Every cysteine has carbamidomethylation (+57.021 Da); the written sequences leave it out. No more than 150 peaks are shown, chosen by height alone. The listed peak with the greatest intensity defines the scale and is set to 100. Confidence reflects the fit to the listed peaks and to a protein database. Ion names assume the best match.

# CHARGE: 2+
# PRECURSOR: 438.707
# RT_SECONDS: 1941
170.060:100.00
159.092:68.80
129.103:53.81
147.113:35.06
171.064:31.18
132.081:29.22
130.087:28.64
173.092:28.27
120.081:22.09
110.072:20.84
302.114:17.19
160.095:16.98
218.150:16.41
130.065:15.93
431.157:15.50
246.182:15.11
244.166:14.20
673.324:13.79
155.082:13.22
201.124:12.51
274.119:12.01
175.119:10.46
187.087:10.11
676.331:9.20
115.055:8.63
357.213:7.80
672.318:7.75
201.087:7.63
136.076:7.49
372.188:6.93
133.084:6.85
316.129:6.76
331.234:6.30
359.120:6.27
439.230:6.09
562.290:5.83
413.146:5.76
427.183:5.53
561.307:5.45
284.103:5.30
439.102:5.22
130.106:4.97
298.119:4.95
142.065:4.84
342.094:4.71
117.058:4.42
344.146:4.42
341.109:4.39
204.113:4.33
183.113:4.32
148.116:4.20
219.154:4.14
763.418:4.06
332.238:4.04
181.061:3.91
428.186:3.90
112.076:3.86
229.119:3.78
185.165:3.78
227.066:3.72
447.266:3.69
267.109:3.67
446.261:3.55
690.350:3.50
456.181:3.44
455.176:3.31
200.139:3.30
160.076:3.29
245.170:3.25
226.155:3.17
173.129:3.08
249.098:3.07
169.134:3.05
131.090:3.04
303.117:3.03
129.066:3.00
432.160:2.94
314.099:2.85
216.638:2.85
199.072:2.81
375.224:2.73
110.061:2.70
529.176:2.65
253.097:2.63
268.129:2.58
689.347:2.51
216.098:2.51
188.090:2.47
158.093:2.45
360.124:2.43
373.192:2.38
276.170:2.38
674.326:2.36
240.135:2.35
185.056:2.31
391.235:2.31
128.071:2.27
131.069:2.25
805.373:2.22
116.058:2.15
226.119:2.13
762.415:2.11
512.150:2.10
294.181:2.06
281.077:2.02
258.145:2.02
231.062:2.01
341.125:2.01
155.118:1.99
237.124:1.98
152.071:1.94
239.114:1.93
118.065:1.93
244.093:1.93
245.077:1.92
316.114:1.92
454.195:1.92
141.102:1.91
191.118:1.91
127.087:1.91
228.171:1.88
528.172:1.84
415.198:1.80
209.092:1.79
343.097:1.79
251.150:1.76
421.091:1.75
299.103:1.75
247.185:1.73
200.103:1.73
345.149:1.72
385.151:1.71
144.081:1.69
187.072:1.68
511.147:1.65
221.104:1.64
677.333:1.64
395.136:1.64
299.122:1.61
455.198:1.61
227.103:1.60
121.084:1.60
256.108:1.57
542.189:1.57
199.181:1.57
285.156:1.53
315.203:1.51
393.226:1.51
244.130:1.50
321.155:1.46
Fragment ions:
ion	m/z
y1 +K	147.113
y2 +V	246.182
y3 +E	375.224
y4 +W	561.307
y5 +D	676.331
y6 +E	805.373
b2 +AE	201.087
b3 +D	316.114
y1-18	129.103
y1-17	130.087
y2-18	228.171
y3-18	357.213
a2	173.092
internal EDW-18	413.146
internal WEV	415.198
internal EDW	431.157
imm W	159.092
y1-18 isotope	130.106
y1-17 isotope	131.090
y1 isotope	148.116
imm W isotope	160.095
y2 isotope	247.185
internal EDW isotope	432.160
y5 isotope	677.333
Top candidate: AEDWEVK (90%)
Formula: C39H57N9O14; Calculated mass: 875.4025 Da; Explained intensity: 33%; Bond coverage: 6 of 6; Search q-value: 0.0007; Source protein: Centrosomal protein of 135 kDa (Cep135, Q6P5D4); Position in protein: 890-896; Measured neutral mass: 875.399 Da

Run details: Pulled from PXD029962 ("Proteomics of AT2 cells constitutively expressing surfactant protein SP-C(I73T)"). The sample was obtained from Mus musculus. Experimental condition: strain: C57BL/6J; material: isolated lung alveolar type 2 cells; genotype: Sftpc I73T knock-in (I73T/CreERT). For digestion, trypsin was used. Mass spectrometer: Q Exactive HF. Fragmentation method: HCD.